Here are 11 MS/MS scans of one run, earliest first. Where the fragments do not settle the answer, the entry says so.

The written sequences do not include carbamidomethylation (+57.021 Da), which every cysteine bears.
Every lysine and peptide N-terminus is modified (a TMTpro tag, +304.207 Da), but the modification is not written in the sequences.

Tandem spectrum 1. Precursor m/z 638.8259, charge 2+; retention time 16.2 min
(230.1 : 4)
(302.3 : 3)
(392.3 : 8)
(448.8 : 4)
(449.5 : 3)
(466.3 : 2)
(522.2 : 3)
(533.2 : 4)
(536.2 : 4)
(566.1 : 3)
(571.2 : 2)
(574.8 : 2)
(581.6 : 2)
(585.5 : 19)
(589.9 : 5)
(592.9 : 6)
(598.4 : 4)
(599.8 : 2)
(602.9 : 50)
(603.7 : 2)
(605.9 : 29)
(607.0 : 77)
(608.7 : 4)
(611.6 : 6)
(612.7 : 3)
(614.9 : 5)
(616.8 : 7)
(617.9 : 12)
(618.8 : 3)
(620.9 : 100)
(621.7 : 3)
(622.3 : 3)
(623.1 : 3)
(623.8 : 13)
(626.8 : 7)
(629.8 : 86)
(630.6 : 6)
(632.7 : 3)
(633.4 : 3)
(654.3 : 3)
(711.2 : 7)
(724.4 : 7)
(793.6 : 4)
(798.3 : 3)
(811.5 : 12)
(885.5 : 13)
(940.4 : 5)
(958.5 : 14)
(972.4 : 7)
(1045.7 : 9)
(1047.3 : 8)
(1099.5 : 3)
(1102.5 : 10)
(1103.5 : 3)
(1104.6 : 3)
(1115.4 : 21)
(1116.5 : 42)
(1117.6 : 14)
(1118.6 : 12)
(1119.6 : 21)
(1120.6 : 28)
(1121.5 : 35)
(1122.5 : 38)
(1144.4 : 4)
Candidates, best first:
1) SSSGTSFSGR | high
Error: -0.6 ppm; Explained intensity: 21%; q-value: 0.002
Assignments:
302.3	y3-NH3
392.3	b1
466.3	y4
629.8	precursor-H2O 2+
654.3	y6
724.4	b5
793.6	b6-H2O
811.5	b6
885.5	y9
958.5	b7
1045.7	b8
1102.5	b9
1103.5	b9 isotope

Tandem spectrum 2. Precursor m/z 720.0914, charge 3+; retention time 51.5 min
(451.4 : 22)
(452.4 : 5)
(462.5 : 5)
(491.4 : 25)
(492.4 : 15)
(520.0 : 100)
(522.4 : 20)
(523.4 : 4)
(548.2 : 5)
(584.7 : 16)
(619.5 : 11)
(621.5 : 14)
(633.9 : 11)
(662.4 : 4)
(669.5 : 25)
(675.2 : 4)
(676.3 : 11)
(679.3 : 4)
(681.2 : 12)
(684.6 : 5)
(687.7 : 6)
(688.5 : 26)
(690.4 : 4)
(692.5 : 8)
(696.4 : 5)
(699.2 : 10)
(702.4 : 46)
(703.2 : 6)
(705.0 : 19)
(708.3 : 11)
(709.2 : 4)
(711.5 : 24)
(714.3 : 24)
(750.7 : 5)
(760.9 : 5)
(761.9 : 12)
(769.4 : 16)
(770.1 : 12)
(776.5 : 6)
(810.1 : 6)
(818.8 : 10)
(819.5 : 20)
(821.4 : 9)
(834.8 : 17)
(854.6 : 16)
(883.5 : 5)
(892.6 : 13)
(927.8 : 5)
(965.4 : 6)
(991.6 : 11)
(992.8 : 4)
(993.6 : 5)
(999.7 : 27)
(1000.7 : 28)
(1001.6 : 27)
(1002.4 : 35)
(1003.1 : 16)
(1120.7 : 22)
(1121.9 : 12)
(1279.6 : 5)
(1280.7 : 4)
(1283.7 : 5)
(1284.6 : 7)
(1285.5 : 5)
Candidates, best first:
1) ADKN[Deamidated]EVAAEVAK | high
Error: +2.8 ppm; Explained intensity: 47%; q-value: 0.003
Assignments:
451.4	y1
452.4	y1 isotope
462.5	b3 2+
491.4	b2
520.0	b4 2+
522.4	y2
523.4	y2 isotope
584.7	b5 2+
621.5	y3
633.9	b6 2+
669.5	b7 2+
705.0	b8 2+
714.3	precursor-H2O 3+
750.7	y4
769.4	b9 2+
810.1	b10-H2O 2+
821.4	y5
834.8	y10 2+
854.6	b11 2+
892.6	y6
991.6	y7
1120.7	y8
1121.9	y8 isotope

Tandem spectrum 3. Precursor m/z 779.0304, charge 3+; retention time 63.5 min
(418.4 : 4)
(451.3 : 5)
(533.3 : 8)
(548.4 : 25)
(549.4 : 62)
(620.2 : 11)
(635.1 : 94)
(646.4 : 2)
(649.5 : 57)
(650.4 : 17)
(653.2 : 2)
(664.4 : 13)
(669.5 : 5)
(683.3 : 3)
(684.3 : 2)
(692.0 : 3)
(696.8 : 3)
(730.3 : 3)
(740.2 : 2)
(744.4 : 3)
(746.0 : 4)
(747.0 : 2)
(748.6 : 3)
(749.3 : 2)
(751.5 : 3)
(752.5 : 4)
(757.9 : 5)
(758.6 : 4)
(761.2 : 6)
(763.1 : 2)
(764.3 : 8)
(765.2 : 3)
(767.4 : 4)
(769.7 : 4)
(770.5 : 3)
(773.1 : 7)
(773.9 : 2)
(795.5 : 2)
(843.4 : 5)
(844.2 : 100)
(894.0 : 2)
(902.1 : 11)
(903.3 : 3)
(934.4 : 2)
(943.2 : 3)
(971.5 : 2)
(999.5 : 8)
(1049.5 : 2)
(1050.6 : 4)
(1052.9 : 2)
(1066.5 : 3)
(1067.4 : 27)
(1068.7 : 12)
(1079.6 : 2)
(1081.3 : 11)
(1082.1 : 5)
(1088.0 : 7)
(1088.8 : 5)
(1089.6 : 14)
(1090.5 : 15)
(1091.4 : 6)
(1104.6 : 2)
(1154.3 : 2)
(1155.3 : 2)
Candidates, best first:
1) IDMSSNN[Deamidated]GCMRDPTLYR | fairly high
Error: -1.4 ppm; Explained intensity: 58%; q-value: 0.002
Assignments:
418.4	b1
451.3	y3
533.3	b2
635.1	y10 2+
646.4	b3-H2O
649.5	y5
650.4	y5 isotope
664.4	b3
749.3	y12 2+
751.5	b4
764.3	y6
765.2	y6 isotope
844.2	b12 2+
902.1	y15 2+
999.5	b15 2+
1049.5	b7-H2O
1067.4	b7
1081.3	b16 2+

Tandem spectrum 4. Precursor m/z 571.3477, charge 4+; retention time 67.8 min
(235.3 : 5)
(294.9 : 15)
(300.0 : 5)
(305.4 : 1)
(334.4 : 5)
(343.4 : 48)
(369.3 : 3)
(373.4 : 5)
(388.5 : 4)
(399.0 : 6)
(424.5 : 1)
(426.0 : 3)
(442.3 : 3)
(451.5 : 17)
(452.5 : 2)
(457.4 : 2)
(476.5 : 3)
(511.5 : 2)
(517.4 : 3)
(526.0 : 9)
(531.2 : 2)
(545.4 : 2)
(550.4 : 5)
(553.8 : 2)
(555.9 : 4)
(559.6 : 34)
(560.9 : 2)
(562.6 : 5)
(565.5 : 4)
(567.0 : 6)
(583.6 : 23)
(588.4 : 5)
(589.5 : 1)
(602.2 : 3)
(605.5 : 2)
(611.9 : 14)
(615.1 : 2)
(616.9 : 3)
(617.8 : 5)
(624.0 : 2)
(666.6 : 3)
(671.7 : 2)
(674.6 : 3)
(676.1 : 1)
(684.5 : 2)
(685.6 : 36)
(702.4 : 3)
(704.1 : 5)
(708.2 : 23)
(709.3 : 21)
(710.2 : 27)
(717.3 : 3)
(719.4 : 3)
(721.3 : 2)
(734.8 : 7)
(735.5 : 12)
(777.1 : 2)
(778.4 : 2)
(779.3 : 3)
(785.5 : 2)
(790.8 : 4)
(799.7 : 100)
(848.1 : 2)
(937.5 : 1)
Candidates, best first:
1) KLTVN[Deamidated]GFVEPHK | high
Error: +0.0 ppm; Explained intensity: 60%; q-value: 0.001
Assignments:
294.9	y2 2+
343.4	y3 2+
451.5	y1
452.5	y1 isotope
526.0	b4 2+
531.2	y6 2+
559.6	y7 2+
583.6	b5 2+
588.4	y2
589.5	y2 isotope
666.6	y9 2+
685.6	y3 or b7 2+
708.2	y10-H2O 2+
799.7	b9 2+
848.1	b10 2+

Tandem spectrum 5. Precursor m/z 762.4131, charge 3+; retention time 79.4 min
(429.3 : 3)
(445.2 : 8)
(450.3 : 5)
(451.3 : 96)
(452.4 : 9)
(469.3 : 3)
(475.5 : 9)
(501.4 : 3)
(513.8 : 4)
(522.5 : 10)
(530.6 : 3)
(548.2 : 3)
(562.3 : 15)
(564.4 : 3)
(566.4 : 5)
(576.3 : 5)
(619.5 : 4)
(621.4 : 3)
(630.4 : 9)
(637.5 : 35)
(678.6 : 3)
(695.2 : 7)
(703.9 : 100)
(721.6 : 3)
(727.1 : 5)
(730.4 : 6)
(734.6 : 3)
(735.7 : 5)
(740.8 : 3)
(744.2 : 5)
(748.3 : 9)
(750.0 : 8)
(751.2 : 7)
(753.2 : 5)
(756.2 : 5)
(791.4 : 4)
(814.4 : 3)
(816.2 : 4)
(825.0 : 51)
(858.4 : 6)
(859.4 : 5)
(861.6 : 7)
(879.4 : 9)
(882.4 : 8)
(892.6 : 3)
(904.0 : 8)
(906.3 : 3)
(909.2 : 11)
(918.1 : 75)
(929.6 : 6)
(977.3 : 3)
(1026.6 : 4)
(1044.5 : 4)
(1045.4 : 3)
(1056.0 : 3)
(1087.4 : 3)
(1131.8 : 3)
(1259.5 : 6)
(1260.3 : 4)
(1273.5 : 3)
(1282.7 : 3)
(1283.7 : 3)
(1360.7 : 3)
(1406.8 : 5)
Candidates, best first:
1) GLSPAQADSQFLEN[Deamidated]AK | high
Error: -0.9 ppm; Explained intensity: 74%; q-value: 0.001
Assignments:
451.3	y1
452.4	y1 isotope
475.5	b2
522.5	y2
562.3	b3
566.4	b9 2+
630.4	b10 2+
637.5	y3
703.9	b11 2+
730.4	b5
748.3	y4-H2O
825.0	b13 2+
858.4	b6
879.4	y5
882.4	b14 2+
909.2	b15-H2O 2+
918.1	b15 2+
929.6	b7
1044.5	b8
1045.4	b8 isotope
1259.5	b10
1260.3	b10 isotope
1406.8	b11

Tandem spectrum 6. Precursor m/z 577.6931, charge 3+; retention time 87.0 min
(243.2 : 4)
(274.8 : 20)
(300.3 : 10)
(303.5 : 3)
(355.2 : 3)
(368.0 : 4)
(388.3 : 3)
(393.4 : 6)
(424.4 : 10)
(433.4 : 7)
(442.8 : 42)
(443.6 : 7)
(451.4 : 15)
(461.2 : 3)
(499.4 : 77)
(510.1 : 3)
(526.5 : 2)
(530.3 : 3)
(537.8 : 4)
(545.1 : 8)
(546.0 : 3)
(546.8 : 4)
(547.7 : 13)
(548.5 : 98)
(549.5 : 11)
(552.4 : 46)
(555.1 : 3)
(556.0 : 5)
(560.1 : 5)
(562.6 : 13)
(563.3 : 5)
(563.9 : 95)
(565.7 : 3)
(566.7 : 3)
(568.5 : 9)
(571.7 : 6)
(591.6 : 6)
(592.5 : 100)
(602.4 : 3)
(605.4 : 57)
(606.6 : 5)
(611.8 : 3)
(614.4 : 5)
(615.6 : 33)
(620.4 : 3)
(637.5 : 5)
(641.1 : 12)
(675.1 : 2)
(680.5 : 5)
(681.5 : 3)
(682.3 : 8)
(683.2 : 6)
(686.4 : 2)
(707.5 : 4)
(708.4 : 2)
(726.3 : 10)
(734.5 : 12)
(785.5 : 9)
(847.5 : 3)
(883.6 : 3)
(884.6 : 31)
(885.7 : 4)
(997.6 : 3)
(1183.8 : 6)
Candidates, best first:
1) PGLNVVLEGPK | fairly high
Error: -0.7 ppm; Explained intensity: 69%
Assignments:
274.8	y2 2+
393.4	b5 2+
424.4	y5 2+
433.4	y1-H2O
442.8	b6 2+
451.4	y1
499.4	b7 2+
548.5	y2
549.5	y2 isotope
563.9	b8 2+
592.5	b9 2+
605.4	y3
606.6	y3 isotope
641.1	b10 2+
686.4	b4
734.5	y4
785.5	b5
847.5	y5
884.6	b6
885.7	b6 isotope
997.6	b7
1183.8	b9

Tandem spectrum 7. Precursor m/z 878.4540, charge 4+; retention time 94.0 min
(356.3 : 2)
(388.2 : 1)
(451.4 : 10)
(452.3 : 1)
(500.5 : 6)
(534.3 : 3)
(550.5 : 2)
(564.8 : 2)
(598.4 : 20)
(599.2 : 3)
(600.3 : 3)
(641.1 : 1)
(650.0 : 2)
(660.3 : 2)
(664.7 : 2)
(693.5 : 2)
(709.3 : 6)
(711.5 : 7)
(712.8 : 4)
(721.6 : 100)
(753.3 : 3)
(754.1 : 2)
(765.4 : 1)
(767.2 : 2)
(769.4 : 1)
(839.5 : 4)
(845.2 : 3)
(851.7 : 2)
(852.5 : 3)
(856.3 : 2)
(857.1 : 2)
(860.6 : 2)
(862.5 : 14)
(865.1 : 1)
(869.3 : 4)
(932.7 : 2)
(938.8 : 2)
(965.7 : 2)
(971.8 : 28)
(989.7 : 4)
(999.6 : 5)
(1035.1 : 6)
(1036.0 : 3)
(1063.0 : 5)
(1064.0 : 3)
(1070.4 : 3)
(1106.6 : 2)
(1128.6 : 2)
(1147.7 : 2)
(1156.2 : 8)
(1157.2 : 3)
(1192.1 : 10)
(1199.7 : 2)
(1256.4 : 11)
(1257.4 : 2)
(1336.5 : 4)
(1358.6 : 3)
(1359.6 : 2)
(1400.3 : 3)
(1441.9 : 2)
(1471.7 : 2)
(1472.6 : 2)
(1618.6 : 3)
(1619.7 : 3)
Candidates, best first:
1) ERPEAPDQTLPPLN[Deamidated]NFSVAECQLM[Oxidation]K at M+1 | medium
2) ERPEAPDQTLPPLNN[Deamidated]FSVAECQLM[Oxidation]K at M+1 | very low
Assignments (first sequence):
451.4	y1
452.3	y1 isotope
500.5	y5 2+
550.5	b7 2+
598.4	y2
599.2	y2 isotope
711.5	y3
721.6	b10 2+
839.5	y4
989.7	b15 2+
999.6	y5
1035.1	y15 2+
1063.0	b16 2+
1106.6	b17 2+
1128.6	y6
1156.2	b18 2+
1192.1	b19 2+
1199.7	y7
1256.4	b20 2+
1336.5	b21 2+
1400.3	b22 2+

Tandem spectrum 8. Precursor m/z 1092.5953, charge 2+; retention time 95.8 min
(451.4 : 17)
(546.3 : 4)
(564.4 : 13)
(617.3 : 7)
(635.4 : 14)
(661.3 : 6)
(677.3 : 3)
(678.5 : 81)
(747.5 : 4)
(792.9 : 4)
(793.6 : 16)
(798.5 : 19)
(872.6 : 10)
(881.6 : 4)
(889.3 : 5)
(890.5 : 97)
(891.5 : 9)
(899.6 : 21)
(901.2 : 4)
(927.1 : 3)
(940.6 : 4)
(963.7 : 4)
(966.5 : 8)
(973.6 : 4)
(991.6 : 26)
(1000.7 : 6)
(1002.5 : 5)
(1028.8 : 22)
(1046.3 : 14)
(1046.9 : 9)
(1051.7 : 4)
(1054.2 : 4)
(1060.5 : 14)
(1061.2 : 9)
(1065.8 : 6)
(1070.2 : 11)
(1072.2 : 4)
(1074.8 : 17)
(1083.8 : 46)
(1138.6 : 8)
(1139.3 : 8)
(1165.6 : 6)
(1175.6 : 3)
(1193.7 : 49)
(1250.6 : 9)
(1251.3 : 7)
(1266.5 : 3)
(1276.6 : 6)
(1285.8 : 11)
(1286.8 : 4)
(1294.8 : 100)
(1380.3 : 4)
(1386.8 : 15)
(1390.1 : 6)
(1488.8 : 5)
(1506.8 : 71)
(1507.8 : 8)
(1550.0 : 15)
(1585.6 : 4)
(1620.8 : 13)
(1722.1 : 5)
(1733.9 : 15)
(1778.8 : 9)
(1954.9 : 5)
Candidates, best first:
1) TGTAYTFFTPN[Deamidated]NIK | high
Error: +0.0 ppm; Explained intensity: 77%; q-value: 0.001
Assignments:
451.4	y1
546.3	b3-H2O
564.4	b3 or y2
617.3	b4-H2O
635.4	b4
678.5	y3
793.6	y4
798.5	b5
872.6	y5-H2O
881.6	b6-H2O
890.5	y5
891.5	y5 isotope
899.6	b6
973.6	y6-H2O
991.6	y6
1083.8	precursor-H2O 2+
1138.6	y7
1165.6	a8
1175.6	b8-H2O
1193.7	b8
1276.6	b9-H2O
1285.8	y8
1286.8	y8 isotope
1294.8	b9
1386.8	y9
1488.8	b11-H2O
1506.8	b11
1507.8	b11 isotope
1550.0	y10
1620.8	b12 or y11
1722.1	y12
1733.9	b13
1778.8	y13

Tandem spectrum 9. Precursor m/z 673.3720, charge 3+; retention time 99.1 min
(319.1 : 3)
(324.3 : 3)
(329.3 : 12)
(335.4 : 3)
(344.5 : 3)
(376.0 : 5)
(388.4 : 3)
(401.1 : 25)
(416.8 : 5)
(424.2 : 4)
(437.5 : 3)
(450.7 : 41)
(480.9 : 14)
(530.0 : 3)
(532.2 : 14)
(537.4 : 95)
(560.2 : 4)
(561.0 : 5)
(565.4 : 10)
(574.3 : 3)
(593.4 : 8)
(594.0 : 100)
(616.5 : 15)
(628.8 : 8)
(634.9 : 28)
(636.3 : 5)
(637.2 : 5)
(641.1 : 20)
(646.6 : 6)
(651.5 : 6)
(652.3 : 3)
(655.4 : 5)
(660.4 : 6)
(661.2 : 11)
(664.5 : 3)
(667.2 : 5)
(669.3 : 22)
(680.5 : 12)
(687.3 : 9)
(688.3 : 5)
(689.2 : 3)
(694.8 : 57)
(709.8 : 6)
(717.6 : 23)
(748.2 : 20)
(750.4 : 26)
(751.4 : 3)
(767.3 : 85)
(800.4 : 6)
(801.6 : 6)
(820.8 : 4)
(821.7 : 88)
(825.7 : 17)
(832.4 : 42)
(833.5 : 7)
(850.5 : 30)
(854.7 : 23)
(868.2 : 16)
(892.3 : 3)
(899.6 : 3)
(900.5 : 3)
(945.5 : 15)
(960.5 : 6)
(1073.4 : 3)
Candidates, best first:
1) M[Oxidation]ANIPLLLYPQDGPR | high
Error: -2.5 ppm; Explained intensity: 36%; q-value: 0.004
Assignments:
329.3	y3
416.8	y7 2+
480.9	b6 2+
530.0	y9 2+
537.4	b7 2+
594.0	b8 2+
634.9	y11 2+
669.3	y6
750.4	b4
751.4	b4 isotope
832.4	y7
833.5	y7 isotope
945.5	y8
960.5	b6

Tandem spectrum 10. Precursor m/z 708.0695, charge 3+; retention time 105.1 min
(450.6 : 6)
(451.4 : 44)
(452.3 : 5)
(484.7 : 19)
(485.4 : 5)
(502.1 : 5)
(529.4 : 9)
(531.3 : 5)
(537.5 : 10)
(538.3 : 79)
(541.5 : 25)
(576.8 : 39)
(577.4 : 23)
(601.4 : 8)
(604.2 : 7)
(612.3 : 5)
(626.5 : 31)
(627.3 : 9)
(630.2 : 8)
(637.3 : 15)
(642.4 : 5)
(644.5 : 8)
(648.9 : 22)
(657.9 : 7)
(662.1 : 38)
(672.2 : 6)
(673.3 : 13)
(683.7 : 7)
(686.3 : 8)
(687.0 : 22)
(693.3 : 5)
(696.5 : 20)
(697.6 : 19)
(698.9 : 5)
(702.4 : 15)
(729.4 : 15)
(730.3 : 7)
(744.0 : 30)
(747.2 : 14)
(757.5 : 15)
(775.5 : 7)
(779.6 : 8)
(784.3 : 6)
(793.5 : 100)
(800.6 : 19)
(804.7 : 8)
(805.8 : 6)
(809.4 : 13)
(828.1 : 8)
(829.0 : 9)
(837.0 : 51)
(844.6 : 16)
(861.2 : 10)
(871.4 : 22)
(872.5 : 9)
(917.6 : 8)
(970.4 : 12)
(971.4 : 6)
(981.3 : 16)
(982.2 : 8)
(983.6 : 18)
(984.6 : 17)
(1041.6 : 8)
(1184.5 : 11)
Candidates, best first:
1) AGPTAHELAVAAVDLLNR | high
Error: -0.0 ppm; Explained intensity: 30%; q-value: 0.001
Assignments:
484.7	b7 2+
541.5	b8 2+
576.8	b9 2+
612.3	y5-H2O
626.5	b10 2+
630.2	y5
642.4	y12 2+
662.1	b11 2+
729.4	y6
730.3	y6 isotope
747.2	b13 2+
800.6	y7
804.7	b14 2+
861.2	b15 2+
871.4	y8
872.5	y8 isotope
917.6	b16 2+
970.4	y9
971.4	y9 isotope
1041.6	y10

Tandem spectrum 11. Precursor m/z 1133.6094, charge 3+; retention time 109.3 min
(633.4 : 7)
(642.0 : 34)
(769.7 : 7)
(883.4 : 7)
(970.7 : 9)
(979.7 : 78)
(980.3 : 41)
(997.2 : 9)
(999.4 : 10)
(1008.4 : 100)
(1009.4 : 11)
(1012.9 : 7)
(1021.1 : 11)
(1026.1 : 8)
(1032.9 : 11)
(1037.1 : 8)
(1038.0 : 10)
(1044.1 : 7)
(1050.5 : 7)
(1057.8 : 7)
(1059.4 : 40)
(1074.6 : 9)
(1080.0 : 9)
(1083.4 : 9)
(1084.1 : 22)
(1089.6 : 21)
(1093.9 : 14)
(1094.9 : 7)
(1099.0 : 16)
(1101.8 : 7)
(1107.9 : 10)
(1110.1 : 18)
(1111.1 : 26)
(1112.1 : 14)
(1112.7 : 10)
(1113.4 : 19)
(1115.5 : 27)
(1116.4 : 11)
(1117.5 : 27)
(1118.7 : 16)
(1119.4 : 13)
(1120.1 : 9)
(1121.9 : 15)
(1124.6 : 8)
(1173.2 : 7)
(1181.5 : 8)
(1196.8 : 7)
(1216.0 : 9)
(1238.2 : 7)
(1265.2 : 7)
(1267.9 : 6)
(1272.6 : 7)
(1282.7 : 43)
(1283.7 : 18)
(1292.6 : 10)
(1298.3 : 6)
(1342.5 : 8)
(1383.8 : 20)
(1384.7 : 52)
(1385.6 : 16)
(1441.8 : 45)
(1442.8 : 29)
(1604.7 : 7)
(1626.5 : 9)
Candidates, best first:
1) N[Deamidated]FSGTASTSLLGPPPGLLTPPVATELSQNAR | low
Assignments:
642.0	y12 2+
883.4	b6
970.7	b7 or y19-H2O 2+
979.7	y19 2+
1008.4	y20 2+ or b18 2+
1059.4	b19 2+
1107.9	b20 2+
1196.8	b22-H2O 2+
1282.7	y12
1283.7	y12 isotope
1383.8	y13
1384.7	b11
1385.6	b11 isotope
1441.8	b12
1442.8	b12 isotope

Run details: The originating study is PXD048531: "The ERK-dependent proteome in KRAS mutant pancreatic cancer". The specimen is from Homo sapiens. Urea lysis, reduction/alkylation, LysC/trypsin digestion, TMTpro 16-plex labelling, high-pH RP fractionation (24 proteome fractions; Fe-NTA then TiO2 phosphoenrichment), nanoLC C18 120 min on Orbitrap Fusion Lumos, SPS-MS3 for proteome, HCD MS2 for phosphoproteome. Sample details: material: cultured cells; health: pancreatic ductal adenocarcinoma (KRAS mutant); extract: total peptides (global proteome); multiplexed conditions: SCH772984 1 uM vs vehicle (DMSO), 1 h and 24 h; fraction: 16. Proteins were cut into peptides with trypsin. Acquisition: CID on Orbitrap Fusion Lumos. MS2 resolution: low (0.5 m/z tolerance).